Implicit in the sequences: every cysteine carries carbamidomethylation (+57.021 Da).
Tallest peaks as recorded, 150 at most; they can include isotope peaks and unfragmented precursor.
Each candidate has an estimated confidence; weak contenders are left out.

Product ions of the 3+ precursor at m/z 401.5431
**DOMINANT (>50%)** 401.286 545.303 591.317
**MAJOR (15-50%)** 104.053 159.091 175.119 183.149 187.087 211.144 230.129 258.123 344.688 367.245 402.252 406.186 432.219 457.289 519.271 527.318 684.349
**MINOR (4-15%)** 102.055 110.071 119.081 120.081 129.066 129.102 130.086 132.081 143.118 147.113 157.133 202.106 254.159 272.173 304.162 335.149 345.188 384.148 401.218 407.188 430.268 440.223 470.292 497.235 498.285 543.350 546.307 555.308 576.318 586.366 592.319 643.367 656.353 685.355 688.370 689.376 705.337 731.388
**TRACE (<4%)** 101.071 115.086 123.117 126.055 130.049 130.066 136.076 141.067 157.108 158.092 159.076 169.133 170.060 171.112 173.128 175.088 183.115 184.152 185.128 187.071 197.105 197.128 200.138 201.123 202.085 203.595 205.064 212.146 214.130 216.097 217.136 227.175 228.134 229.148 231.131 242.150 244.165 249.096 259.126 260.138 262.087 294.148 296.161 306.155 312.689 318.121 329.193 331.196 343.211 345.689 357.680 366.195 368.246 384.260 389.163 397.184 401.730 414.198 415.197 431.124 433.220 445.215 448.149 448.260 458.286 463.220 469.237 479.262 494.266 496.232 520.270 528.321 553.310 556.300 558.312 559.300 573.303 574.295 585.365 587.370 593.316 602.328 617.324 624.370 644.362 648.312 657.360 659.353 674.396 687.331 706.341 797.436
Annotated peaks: 102.06 is immonium E, 104.05 is immonium M, 157.11 is y1-H2O, 158.09 is y1-NH3, 175.12 is y1, 203.60 is y3^2+, 254.16 is b2, 260.14 is y4^2+, 318.12 is y2-NH3, 335.15 is y2, 367.25 is b3, 368.25 is b3 isotope, 389.16 is y3-NH3, 406.19 is y3, 407.19 is y3 isotope, 470.29 is a4, 498.29 is b4, 519.27 is y4, 520.27 is y4 isotope, 555.31 is b5, 648.31 is y5, 656.35 is a6, 657.36 is a6 isotope, 684.35 is b6, 685.36 is b6 isotope, 687.33 is y6-H2O, 705.34 is y6, 706.34 is y6 isotope, 797.44 is b7
Top candidate: RPIMGEIACR (prob. 0.99)
Mods: only the fixed ones
Elemental formula: C49H87N17O14S2
Calculated mass: 1201.6060 Da
Error: +1.2 ppm
Measured neutral mass: 1201.607 Da

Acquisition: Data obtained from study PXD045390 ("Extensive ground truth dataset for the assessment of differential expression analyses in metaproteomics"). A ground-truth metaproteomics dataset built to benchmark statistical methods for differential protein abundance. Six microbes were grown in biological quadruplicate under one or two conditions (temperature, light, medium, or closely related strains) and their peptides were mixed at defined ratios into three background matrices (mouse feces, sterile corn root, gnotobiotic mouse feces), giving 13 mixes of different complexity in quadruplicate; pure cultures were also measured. Digestion protease: trypsin. Setup: Orbitrap Exploris 480, HCD.